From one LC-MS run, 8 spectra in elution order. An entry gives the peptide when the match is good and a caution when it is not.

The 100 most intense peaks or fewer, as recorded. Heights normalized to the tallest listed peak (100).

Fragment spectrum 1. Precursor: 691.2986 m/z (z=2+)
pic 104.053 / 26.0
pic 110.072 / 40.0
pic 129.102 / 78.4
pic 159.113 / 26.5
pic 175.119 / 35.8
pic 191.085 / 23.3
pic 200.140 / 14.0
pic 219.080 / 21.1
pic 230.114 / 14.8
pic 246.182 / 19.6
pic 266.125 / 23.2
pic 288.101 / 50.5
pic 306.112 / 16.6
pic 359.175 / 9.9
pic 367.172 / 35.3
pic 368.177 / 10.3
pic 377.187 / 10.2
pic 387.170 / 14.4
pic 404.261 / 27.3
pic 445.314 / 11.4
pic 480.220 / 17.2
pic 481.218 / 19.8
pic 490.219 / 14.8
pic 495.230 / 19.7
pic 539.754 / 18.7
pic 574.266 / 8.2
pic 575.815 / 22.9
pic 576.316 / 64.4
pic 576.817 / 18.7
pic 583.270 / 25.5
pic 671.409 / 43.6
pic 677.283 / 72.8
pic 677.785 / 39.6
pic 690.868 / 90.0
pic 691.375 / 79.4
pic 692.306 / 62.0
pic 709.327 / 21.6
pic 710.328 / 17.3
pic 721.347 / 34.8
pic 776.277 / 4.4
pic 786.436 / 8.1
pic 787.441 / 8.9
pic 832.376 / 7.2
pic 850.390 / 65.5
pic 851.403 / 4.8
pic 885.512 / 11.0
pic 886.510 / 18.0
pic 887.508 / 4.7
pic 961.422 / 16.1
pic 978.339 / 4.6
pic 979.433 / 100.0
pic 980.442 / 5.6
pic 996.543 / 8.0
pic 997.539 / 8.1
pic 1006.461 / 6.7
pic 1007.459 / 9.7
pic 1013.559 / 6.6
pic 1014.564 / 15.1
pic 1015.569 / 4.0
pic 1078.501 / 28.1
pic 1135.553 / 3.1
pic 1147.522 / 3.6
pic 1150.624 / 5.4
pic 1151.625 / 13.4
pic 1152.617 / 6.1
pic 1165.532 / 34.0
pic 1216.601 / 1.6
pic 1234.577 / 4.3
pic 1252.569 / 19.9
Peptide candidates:
#1 M(+15.99)S(-18.01)SVEEDSDTKR (confidence 0.85)
#2 M(+15.99)SS(-18.01)VEEDSDTKR (confidence 0.05)
The peaks do not settle the modification site.
PTMs: oxidation on M1 and dehydration on S2
Molecular formula: C53H88N16O25S
Mass error: -0.1 ppm
Share of listed intensity explained: 29%
Backbone bonds with an ion: 8 of 11
Peak assignments (first sequence): 104.053 is imm(M), 175.119 is y1, 404.261 is y3, 481.218 is y8-H2O++, 490.219 is y8++, 539.754 is y9++, 574.266 is y10-H2O++, 583.270 is y10++, 721.347 is y6, 776.277 is b7, 832.376 is y7-H2O, 850.390 is y7, 961.422 is y8-H2O, 978.339 is b9, 979.433 is y8, 980.442 is y8 iso1, 1078.501 is y9, 1147.522 is y10-H2O, 1165.532 is y10

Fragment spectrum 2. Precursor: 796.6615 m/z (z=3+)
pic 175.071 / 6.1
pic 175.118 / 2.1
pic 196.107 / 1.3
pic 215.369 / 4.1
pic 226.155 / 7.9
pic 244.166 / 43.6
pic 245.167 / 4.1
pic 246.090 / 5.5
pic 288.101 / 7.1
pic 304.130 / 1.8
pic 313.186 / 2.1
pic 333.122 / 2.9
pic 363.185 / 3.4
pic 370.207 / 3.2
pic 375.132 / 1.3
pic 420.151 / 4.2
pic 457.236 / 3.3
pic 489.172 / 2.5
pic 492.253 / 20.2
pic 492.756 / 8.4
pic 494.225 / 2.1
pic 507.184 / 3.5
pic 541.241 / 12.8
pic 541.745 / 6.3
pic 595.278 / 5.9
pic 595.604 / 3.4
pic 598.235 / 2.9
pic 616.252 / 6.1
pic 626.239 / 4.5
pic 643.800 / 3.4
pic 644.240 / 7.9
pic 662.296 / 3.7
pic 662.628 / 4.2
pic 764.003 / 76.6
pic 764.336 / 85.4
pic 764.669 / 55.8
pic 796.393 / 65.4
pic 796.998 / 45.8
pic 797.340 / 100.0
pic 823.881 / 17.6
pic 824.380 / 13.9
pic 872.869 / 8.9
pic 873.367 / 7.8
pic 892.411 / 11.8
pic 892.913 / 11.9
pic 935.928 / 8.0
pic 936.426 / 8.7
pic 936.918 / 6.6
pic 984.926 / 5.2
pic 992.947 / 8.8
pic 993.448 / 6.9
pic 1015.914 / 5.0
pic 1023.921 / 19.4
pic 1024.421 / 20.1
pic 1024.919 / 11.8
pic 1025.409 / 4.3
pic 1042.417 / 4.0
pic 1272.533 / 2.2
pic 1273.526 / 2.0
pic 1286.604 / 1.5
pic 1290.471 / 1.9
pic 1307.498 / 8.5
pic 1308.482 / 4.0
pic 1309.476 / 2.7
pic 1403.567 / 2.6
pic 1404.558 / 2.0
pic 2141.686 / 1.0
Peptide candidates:
#1 SSMNSHMTQSTDNRQQSGS(+79.97)PK (confidence 0.98)
PTMs: phosphorylation on S19
Molecular formula: C88H147N32O40PS2
Mass error: -0.2 ppm
Share of listed intensity explained: 66%
Backbone bonds with an ion: 6 of 20
Peak assignments: 175.071 is b2, 226.155 is y2-H2O, 244.166 is y2, 245.167 is y2 iso1, 246.090 is int(MN), 288.101 is b3-H2O, 313.186 is y3-H3PO4, 333.122 is int(SMN), 370.207 is y4-H3PO4, 420.151 is b4, 457.236 is y5-H3PO4, 489.172 is b5-H2O, 492.253 is y9-H3PO4++, 492.756 is y9-H3PO4++ iso1, 507.184 is b5, 541.241 is y9++, 541.745 is y9++ iso1, 616.252 is a6, 626.239 is b6-H2O, 643.800 is y12-H3PO4++, 644.240 is b6, 764.003 is prec-H3PO4+++, 764.336 is prec-H3PO4+++ iso1, 764.669 is prec-H3PO4+++ iso2, 823.881 is y15-H3PO4++, 824.380 is y15-H3PO4++ iso1, 872.869 is y15++, 873.367 is y15++ iso1, 892.411 is y16-H3PO4++, 892.913 is y16-H3PO4++ iso1, 935.928 is y17-H3PO4++, 936.426 is y17-H3PO4++ iso1, 992.947 is y18-H3PO4++, 993.448 is y18-H3PO4++ iso1, 1023.921 is b19-H3PO4++, 1024.421 is b19-H3PO4++ iso1, 1024.919 is b19-H3PO4++ iso2, 1286.604 is y12-H3PO4, 1290.471 is b12-NH3, 1307.498 is b12

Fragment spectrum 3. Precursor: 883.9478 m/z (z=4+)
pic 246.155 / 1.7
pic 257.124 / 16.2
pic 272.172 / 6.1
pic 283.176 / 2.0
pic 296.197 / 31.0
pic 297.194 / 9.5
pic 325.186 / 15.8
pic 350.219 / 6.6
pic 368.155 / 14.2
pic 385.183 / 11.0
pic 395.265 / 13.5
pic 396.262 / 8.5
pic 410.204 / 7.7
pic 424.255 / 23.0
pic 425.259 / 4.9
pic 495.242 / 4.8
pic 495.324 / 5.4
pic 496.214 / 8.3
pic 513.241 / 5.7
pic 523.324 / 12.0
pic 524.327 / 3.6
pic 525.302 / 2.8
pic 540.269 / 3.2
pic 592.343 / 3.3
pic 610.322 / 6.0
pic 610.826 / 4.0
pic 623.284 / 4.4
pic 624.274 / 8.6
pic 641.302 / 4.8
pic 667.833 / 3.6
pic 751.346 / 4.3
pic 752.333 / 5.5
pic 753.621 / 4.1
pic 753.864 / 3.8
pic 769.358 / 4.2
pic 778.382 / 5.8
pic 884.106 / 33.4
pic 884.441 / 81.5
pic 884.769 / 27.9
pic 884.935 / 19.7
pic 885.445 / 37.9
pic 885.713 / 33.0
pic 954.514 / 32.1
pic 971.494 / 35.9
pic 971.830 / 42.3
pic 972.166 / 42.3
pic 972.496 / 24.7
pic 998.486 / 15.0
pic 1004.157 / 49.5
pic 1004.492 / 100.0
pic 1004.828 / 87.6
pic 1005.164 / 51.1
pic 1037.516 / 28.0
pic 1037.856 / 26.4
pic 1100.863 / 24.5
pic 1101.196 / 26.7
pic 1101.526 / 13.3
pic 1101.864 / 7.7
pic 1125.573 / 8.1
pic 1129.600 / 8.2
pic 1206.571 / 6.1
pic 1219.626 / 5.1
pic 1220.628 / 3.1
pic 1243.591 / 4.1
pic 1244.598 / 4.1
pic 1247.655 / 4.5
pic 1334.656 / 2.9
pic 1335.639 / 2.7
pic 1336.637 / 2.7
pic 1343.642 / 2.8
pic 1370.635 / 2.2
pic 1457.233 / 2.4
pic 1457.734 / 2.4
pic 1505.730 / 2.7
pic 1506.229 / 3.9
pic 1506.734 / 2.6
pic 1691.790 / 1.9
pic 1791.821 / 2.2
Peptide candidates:
#1 GAPVVVPELGKPRQS(+79.97)PLTYEDHGAPFTSHLPR (confidence 0.55)
#2 GAPVVVPELGKPRQSPLTY(+79.97)EDHGAPFTSHLPR (confidence 0.20)
#3 GAPVVVPELGKPRQSPLT(+79.97)YEDHGAPFTSHLPR (confidence 0.05)
The peaks do not settle the modification site.
Peak assignments (first sequence): 272.172 is y2, 283.176 is int(GKP), 296.197 is int(PVV), 297.194 is a4, 325.186 is b4, 395.265 is int(PVVV), 396.262 is a5, 424.255 is b5, 425.259 is b5 iso1, 523.324 is b6, 524.327 is b6 iso1, 525.302 is int(PELGK), 610.322 is y11++, 610.826 is y11++ iso1, 667.833 is y12++, 954.514 is y8, 1004.157 is y26+++, 1004.492 is b28+++, 1004.828 is b28+++ iso1, 1005.164 is b28+++ iso2, 1219.626 is y11, 1220.628 is y11 iso1, 1243.591 is y21++, 1334.656 is y12, 1505.730 is y26++, 1506.229 is y26++ iso1, 1506.734 is y26++ iso2

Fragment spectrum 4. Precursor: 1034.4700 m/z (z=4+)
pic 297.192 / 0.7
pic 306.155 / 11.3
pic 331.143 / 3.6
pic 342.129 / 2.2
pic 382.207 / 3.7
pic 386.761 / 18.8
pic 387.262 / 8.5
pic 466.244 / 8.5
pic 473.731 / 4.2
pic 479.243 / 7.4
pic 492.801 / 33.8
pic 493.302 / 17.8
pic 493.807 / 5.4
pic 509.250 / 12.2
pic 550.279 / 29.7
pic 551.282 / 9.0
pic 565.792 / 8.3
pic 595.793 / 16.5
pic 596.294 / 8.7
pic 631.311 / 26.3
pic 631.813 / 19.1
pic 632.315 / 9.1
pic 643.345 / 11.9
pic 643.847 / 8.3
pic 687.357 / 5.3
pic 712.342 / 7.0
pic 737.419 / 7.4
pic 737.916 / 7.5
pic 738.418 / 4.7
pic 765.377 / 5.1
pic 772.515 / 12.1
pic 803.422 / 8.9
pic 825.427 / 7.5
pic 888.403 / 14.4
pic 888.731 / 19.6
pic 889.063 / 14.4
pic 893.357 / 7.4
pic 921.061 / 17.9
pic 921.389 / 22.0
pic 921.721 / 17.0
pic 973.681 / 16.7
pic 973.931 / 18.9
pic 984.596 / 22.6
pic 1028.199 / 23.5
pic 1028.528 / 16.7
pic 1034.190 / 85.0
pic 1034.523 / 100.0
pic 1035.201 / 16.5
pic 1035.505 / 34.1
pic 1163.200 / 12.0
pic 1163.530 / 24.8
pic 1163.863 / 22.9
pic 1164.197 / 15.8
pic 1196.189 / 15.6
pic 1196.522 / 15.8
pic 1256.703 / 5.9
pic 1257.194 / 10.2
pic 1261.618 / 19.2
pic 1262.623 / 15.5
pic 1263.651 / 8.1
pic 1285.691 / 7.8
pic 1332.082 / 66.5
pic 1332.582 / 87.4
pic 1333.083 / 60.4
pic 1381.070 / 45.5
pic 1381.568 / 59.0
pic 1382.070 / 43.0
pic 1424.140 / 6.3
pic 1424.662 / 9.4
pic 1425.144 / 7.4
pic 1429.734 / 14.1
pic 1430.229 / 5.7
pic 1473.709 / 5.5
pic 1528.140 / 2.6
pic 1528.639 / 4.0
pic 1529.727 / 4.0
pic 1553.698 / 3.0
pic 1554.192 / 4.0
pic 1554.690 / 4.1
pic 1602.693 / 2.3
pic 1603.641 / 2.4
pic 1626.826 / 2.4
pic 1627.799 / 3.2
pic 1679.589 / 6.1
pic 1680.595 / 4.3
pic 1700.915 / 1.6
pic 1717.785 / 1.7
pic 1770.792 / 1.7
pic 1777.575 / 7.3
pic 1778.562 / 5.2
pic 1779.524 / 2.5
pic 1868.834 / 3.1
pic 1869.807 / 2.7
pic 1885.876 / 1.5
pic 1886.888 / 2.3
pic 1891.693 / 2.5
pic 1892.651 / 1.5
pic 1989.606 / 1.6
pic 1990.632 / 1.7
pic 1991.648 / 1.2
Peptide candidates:
#1 MLPHAPGVQMQAIPEDAVHEDS(+79.97)GDEDGEDPDKRISIR (confidence 0.70)
Peak assignments: 306.155 is int(PHA), 331.143 is int(MQA), 342.129 is int(PED), 382.207 is int(PGVQ), 386.761 is y6++, 387.262 is y6++ iso1, 466.244 is b9++, 479.243 is b4, 492.801 is y8++, 493.302 is y8++ iso1, 493.807 is y8++ iso2, 550.279 is b5, 551.282 is b5 iso1, 595.793 is b11++, 596.294 is b11++ iso1, 631.311 is b12++, 631.813 is b12++ iso1, 632.315 is b12++ iso2, 643.345 is y11++, 643.847 is y11++ iso1, 765.377 is y13++, 772.515 is y6, 803.422 is b8, 921.061 is y24+++, 921.389 is y24+++ iso1, 921.721 is y24+++ iso2, 984.596 is y8, 1261.618 is b12, 1262.623 is b12 iso1, 1285.691 is y11, 1332.082 is y24-H3PO4++, 1332.582 is y24-H3PO4++ iso1, 1333.083 is y24-H3PO4++ iso2, 1381.070 is y24++, 1381.568 is y24++ iso1, 1382.070 is y24++ iso2, 1424.140 is y26-H3PO4++, 1553.698 is y28-H3PO4++, 1554.192 is y28-H3PO4++ iso1, 1554.690 is y28-H3PO4++ iso2, 1602.693 is y28++

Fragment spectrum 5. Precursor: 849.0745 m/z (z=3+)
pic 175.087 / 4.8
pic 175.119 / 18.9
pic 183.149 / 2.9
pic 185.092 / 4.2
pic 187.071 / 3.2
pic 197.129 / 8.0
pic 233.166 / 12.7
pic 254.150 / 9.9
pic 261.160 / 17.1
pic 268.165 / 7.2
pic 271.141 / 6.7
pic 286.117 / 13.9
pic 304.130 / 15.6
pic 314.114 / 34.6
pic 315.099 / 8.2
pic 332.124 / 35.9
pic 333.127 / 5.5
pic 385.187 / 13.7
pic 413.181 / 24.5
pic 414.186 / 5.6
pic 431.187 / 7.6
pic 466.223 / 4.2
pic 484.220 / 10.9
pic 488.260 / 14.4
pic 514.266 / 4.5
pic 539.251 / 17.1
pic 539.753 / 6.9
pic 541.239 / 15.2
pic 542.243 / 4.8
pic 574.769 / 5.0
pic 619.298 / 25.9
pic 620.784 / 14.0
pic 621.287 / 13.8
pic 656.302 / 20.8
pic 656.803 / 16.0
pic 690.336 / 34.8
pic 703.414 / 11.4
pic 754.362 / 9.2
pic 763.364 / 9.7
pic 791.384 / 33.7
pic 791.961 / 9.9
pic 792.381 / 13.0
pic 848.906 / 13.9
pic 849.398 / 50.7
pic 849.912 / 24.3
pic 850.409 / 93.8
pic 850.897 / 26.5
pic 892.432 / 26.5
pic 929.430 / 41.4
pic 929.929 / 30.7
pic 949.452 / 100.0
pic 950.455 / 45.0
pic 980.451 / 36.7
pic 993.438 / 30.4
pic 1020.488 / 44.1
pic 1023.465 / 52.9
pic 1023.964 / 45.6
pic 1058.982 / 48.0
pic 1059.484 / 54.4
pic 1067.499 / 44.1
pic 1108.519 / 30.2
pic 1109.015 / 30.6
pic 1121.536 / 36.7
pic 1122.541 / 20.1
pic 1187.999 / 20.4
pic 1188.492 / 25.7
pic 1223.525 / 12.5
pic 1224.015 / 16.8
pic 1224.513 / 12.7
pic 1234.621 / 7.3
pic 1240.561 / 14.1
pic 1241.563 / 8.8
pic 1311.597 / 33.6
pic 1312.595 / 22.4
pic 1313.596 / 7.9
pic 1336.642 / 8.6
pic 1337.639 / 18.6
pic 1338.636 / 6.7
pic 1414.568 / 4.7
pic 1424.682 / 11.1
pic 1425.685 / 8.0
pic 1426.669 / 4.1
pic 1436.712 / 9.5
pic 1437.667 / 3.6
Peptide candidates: unidentified

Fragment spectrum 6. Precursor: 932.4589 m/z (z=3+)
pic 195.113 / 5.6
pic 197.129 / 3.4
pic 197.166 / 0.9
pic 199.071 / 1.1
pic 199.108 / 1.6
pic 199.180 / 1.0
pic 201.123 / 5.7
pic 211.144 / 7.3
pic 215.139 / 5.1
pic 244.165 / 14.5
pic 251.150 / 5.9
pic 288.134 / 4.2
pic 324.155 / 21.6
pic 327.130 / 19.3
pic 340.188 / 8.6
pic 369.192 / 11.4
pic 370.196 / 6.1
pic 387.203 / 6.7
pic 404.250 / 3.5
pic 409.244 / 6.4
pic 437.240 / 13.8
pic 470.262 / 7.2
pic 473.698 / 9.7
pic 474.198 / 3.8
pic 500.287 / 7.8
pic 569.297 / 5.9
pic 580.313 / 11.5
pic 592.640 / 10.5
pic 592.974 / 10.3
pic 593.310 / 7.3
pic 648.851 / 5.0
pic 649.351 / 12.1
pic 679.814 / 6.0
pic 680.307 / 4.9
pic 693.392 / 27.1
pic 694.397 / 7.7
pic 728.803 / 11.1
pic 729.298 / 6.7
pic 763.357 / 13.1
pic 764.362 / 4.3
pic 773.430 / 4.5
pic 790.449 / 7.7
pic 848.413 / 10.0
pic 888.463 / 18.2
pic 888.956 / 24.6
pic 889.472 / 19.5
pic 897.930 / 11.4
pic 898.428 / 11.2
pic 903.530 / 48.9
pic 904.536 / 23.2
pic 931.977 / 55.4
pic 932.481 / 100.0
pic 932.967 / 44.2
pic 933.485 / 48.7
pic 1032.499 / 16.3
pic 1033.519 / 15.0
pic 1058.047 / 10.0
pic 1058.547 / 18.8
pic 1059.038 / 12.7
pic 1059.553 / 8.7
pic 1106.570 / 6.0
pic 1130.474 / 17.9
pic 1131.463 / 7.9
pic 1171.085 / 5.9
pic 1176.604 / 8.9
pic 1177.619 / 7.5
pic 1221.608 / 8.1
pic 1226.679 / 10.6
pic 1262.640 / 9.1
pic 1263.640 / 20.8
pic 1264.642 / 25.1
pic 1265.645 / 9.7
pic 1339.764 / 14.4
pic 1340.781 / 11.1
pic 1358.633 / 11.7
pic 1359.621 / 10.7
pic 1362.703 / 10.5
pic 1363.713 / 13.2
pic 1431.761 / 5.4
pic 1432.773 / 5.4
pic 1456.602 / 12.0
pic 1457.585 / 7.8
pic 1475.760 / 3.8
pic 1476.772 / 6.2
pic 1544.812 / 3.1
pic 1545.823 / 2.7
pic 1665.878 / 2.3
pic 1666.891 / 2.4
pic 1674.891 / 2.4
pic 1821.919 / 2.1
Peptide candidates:
#1 HLLTDLPLPPELPGGDPSPPDS(+79.97)PEPK (confidence 0.80)
Peak assignments: 244.165 is y2, 251.150 is b2, 324.155 is int(PPE), 327.130 is int(PGGD), 340.188 is int(PEL), 437.240 is int(LPPE), 470.262 is y4, 473.698 is y8++, 474.198 is y8++ iso1, 580.313 is b5, 679.814 is y14-H3PO4++, 693.392 is b6, 694.397 is b6 iso1, 728.803 is y14++, 790.449 is b7, 848.413 is y8-H3PO4, 897.930 is y18-H3PO4++, 898.428 is y18-H3PO4++ iso1, 903.530 is b8, 904.536 is b8 iso1, 1032.499 is y10-H3PO4, 1130.474 is y10, 1226.679 is b11, 1339.764 is b12, 1358.633 is y14-H3PO4, 1456.602 is y14, 1665.878 is b16, 1666.891 is b16 iso1

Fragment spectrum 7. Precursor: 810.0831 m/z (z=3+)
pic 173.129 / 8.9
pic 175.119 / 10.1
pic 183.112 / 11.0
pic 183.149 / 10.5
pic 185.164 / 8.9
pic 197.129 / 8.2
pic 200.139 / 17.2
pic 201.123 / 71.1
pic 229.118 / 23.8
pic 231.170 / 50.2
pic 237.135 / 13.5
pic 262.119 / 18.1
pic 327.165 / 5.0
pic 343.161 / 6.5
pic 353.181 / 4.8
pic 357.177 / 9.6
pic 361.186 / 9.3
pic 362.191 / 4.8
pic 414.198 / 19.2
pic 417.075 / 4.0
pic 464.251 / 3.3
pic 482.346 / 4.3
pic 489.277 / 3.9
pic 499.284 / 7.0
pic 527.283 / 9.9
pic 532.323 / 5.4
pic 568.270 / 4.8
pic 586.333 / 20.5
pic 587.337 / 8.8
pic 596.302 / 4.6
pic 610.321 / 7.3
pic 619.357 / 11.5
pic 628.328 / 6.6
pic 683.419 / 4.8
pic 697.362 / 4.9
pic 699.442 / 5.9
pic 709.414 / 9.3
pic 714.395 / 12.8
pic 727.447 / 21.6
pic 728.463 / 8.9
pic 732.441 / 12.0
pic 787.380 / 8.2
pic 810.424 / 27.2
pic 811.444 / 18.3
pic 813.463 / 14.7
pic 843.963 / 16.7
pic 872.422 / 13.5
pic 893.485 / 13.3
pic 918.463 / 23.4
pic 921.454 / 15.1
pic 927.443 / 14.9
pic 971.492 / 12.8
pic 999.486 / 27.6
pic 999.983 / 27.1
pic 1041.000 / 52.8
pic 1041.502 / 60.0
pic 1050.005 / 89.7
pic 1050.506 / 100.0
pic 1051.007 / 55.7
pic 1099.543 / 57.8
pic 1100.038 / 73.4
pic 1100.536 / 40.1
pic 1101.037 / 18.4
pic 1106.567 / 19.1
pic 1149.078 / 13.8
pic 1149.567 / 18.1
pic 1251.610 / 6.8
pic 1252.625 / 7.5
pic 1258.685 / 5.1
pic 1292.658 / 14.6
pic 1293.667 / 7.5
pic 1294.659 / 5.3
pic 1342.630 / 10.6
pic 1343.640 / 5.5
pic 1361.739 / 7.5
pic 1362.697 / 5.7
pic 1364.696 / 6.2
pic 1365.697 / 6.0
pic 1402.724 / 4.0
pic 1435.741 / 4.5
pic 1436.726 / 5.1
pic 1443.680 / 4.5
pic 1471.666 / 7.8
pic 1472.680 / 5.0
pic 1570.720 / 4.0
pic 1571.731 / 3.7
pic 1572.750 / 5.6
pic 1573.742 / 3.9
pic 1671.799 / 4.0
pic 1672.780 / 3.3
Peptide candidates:
#1 DLQGLTVEHAIDSFREGETVVL (confidence 0.99)
PTMs: none
Molecular formula: C106H170N28O37
Mass error: -0.3 ppm
Share of listed intensity explained: 59%
Backbone bonds with an ion: 13 of 21
Peak assignments: 201.123 is a2, 229.118 is b2, 231.170 is y2, 357.177 is b3, 414.198 is b4, 499.284 is a5, 527.283 is b5, 610.321 is b6-H2O, 628.328 is b6, 999.486 is b18++, 999.983 is b18++ iso1, 1041.000 is b19-H2O++, 1041.502 is b19-H2O++ iso1, 1050.005 is b19++, 1050.506 is b19++ iso1, 1051.007 is b19++ iso2, 1099.543 is b20++, 1100.038 is b20++ iso1, 1100.536 is b20++ iso2, 1101.037 is b20++ iso3, 1149.078 is b21++, 1251.610 is y11, 1292.658 is b12, 1293.667 is b12 iso1, 1364.696 is y12, 1365.697 is y12 iso1, 1435.741 is y13

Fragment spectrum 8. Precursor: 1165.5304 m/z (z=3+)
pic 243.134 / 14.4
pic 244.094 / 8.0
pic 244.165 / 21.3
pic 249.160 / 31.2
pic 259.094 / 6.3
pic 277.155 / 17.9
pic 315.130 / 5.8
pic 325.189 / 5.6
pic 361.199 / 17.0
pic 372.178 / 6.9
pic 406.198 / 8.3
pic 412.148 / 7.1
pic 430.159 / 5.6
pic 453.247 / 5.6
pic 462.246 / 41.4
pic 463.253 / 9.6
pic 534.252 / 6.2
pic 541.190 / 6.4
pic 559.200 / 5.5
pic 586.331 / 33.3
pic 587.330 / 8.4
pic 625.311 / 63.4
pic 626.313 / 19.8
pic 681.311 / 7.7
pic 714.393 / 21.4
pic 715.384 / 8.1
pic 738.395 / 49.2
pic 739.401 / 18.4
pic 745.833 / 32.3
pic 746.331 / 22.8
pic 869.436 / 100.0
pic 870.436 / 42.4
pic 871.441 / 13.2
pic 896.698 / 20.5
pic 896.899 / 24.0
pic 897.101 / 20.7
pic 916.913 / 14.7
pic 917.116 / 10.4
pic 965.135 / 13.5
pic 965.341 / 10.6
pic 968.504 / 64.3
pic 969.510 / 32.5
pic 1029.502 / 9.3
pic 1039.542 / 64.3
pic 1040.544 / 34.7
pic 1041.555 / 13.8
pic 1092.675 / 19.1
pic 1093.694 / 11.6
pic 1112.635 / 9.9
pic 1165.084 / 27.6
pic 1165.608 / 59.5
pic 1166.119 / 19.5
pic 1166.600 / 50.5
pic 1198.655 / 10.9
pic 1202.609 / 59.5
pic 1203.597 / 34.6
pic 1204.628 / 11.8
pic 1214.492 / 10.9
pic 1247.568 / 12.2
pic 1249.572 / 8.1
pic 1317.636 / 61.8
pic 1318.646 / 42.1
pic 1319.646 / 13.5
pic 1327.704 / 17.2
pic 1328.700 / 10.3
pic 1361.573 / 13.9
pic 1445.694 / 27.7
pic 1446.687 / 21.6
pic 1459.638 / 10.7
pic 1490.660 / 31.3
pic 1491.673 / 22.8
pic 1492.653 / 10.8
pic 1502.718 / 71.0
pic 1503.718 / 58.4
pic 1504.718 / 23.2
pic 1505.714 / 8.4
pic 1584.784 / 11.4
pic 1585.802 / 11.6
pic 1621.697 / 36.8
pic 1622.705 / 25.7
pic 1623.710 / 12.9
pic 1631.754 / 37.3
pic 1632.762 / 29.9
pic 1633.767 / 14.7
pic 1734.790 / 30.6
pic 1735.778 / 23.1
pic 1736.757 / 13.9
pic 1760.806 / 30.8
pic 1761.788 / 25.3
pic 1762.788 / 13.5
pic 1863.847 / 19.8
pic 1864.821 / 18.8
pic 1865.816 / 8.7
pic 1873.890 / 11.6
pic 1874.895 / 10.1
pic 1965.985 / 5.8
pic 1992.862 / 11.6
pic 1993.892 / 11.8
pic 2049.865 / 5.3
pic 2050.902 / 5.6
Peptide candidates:
#1 YIEQATVHSSMNEMLEEGQDYAVMLYTWR (confidence 0.75)
Peak assignments: 243.134 is int(IE), 244.094 is int(NE), 249.160 is a2, 259.094 is int(EE), 277.155 is b2, 315.130 is int(EGQ), 361.199 is y2, 372.178 is int(LEE), 406.198 is b3, 430.159 is int(EGQD), 462.246 is y3, 463.253 is y3 iso1, 534.252 is b4, 625.311 is y4, 626.313 is y4 iso1, 681.311 is b12++, 738.395 is y5, 739.401 is y5 iso1, 745.833 is b13++, 746.331 is b13++ iso1, 869.436 is y6, 870.436 is y6 iso1, 871.441 is y6 iso2, 968.504 is y7, 969.510 is y7 iso1, 1029.502 is b9, 1039.542 is y8, 1040.544 is y8 iso1, 1041.555 is y8 iso2, 1202.609 is y9, 1247.568 is b11, 1317.636 is y10, 1318.646 is y10 iso1, 1319.646 is y10 iso2, 1445.694 is y11, 1446.687 is y11 iso1, 1490.660 is b13, 1491.673 is b13 iso1, 1502.718 is y12, 1503.718 is y12 iso1, 1504.718 is y12 iso2, 1505.714 is y12 iso3, 1621.697 is b14, 1622.705 is b14 iso1, 1623.710 is b14 iso2, 1631.754 is y13, 1632.762 is y13 iso1, 1633.767 is y13 iso2, 1734.790 is b15, 1735.778 is b15 iso1, 1760.806 is y14, 1863.847 is b16, 1873.890 is y15, 1874.895 is y15 iso1, 1992.862 is b17, 2049.865 is b18

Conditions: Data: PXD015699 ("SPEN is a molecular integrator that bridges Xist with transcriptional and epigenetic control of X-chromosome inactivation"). Biological source: Mus musculus. Recorded for this sample: material: nuclear extract; extract: GFP-trap immunoprecipitate. The enzyme used for digestion was trypsin. The fragmentation method was HCD, and the measurements were made on Q Exactive HF-X.